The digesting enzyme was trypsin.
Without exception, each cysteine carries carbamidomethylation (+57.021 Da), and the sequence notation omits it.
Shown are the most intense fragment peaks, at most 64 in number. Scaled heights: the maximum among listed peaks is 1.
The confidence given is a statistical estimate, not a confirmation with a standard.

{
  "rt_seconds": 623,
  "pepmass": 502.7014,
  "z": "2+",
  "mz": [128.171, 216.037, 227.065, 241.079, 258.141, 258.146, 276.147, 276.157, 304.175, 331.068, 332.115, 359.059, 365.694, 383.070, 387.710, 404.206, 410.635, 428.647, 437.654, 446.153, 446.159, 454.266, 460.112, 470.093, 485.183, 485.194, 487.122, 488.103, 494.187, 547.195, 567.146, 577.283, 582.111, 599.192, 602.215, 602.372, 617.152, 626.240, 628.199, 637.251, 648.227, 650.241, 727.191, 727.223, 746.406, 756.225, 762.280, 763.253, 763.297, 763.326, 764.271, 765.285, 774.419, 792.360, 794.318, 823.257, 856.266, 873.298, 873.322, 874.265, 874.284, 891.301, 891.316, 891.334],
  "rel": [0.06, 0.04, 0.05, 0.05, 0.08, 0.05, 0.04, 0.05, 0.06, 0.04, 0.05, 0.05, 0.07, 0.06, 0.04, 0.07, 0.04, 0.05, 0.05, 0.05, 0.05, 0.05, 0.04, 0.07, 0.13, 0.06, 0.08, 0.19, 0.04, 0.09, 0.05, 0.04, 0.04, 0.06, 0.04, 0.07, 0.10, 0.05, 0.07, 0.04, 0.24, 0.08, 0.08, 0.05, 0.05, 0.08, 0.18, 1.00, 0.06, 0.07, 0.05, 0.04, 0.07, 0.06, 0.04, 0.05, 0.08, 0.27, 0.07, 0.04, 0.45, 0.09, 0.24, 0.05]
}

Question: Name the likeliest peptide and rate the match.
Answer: LQDY[Phospho]EEK
Est. probability: 95%

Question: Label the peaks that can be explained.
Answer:
* 258.15 = y2-H2O
* 276.16 = y2
* 446.16 = y6^2
* 470.09 = internal-DY[Phospho]E-H2O
* 487.12 = internal-QDY[Phospho]
* 488.10 = internal-DY[Phospho]E
* 494.19 = parent-NH3^2
* 617.15 = internal-DY[Phospho]EE
* 648.23 = y4
* 763.25 = y5
* 873.30 = y6-H2O
* 874.28 = y6-NH3
* 891.32 = y6

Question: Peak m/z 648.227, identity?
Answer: m/z 648.227 represents y4, namely the last 4 residues (YEEK), charge 1+.

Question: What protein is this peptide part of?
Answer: Ezrin (EZR, P15311), residues 351 to 357.